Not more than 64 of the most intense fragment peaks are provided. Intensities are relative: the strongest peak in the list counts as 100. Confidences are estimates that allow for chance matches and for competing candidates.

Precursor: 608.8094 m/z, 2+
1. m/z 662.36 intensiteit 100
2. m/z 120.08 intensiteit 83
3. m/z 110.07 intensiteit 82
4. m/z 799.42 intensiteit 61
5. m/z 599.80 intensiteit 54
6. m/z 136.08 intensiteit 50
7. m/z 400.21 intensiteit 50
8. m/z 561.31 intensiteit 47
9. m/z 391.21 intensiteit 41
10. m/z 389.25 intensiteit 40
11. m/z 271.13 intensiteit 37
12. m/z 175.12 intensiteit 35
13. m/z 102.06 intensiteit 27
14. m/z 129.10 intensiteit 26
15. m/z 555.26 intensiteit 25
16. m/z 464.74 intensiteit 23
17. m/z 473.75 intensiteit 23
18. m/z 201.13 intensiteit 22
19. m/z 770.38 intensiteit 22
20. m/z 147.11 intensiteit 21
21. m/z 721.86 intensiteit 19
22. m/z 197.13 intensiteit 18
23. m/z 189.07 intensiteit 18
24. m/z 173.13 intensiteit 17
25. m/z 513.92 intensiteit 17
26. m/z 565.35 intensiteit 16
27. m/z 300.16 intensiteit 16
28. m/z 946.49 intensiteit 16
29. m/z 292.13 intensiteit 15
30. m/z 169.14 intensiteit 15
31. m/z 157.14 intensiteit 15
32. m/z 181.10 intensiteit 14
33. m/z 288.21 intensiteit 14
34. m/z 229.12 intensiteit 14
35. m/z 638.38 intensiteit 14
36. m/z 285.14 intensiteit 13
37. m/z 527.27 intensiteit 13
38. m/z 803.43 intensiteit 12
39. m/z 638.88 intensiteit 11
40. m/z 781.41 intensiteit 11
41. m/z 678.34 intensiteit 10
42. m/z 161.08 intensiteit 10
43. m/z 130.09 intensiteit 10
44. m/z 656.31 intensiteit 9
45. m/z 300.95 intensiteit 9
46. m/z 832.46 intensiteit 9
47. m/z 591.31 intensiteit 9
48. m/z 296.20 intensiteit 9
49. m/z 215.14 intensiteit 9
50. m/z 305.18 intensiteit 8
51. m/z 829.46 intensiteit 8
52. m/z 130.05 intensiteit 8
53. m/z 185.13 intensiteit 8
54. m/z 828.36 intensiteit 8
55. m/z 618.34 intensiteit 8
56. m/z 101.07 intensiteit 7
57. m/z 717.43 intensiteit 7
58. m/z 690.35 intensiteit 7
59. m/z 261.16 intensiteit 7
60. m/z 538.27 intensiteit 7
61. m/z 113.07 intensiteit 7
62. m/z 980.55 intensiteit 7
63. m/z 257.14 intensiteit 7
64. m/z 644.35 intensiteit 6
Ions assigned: 102.06 -> imm. E | 110.07 -> imm. H | 120.08 -> imm. F | 175.12 -> y1 | 197.13 -> int TL-H2O | 215.14 -> int TL | 257.14 -> int FH-CO | 271.13 -> b2 | 285.14 -> int FH | 288.21 -> y2 | 389.25 -> y3 | 391.21 -> y7-H2O++ | 400.21 -> y7++ | 464.74 -> y8-H2O++ | 473.75 -> y8++ | 527.27 -> a4 | 538.27 -> y9++ | 555.26 -> b4 | 561.31 -> y5 | 599.80 -> p-H2O++ | 644.35 -> y6-H2O | 656.31 -> b5 | 662.36 -> y6 | 781.41 -> y7-H2O | 799.42 -> y7 | 828.36 -> b7 | 946.49 -> y8
Match: [Formyl]-IEFHTGDTLR
ID confidence: 90%
Modified residues: formylation on the N-terminus
Error: +13.0 ppm
Intensity explained: 63%
Cleavages seen: 8 of 9
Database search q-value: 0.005
Organism: Leuconostoc gelidum
Neutral mass: 1215.604 Da

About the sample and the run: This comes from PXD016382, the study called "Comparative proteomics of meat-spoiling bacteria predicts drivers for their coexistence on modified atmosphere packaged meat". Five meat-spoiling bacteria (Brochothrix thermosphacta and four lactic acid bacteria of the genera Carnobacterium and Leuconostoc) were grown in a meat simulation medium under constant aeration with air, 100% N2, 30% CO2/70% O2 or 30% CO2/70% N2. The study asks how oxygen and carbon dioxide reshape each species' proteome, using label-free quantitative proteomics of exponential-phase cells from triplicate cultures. Experimental condition: material: bacterial cells; medium: meat simulation medium; time: exponential growth phase. Proteins were subjected to digestion with trypsin. Instrument: Q Exactive HF-X; fragmentation: HCD.